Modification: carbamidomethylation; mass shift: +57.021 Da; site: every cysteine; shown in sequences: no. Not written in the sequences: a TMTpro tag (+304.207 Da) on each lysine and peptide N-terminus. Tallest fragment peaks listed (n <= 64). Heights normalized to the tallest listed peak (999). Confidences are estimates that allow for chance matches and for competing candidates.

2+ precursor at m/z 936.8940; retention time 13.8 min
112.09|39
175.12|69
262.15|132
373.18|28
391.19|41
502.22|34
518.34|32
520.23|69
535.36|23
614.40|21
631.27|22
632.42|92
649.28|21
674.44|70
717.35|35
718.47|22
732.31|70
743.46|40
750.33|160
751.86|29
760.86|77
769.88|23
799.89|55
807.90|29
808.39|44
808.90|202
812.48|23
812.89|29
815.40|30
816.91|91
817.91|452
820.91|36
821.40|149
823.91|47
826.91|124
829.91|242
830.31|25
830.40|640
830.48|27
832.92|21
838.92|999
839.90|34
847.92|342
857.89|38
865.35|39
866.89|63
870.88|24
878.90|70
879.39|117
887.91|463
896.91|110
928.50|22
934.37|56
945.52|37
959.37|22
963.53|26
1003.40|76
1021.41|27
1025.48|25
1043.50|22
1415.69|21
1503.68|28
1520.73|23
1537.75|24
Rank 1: GRRS[Phospho]S[Phospho]DTEEESR
Probability: 65%
Lower-ranked matches: GRRS[Phospho]SDT[Phospho]EEESR, probability 35%
From protein: Serine/Arginine-related protein 53 (RSRC1, Q96IZ7) | Organism: Homo sapiens
Fragment annotation (first sequence): imm. R-NH3 112.09; y1 175.12; y2 262.15; y3-H2O 373.18; y3 391.19; y4-H2O 502.22; b2 518.34; y4 520.23; y5-H2O 631.27; y5 649.28; b3 674.44; y6-H2O 732.31; b4-H3PO4 743.46; y6 750.33; y7 865.35; parent-H3PO4++ 887.91; y8-H3PO4 934.37; b6-H3PO4 1025.48

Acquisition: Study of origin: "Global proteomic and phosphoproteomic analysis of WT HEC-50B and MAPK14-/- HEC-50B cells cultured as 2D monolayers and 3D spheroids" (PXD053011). Sample organism: Homo sapiens. Sample conditions: strain: HEC-50B; material: cells; time: 12 days culture; extract: phosphopeptides (Fe-NTA enrichment); mixed conditions: wild type and MAPK14 knockout, 2D monolayer and 3D spheroid; fraction: 1. Peptides were produced with trypsin as the protease. Which instrument and fragmentation? Orbitrap Exploris 480 and HCD.